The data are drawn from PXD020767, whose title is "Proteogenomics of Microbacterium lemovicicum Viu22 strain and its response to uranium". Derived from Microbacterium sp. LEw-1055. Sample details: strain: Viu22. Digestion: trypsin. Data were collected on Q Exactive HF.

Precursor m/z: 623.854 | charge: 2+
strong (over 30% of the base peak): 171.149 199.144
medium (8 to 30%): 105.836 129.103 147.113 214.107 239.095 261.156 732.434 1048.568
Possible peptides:
#1 VVTTNSATLVNK, high
Calculated mass: 1245.6929 Da
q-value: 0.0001
Source protein: 1-deoxy-D-xylulose 5-phosphate reductoisomerase (dxr, A0A147EXT5)
Peaks accounted for:
129.103 → y1-H2O
147.113 → y1
171.149 → a2
199.144 → b2
261.156 → y2
1048.568 → y10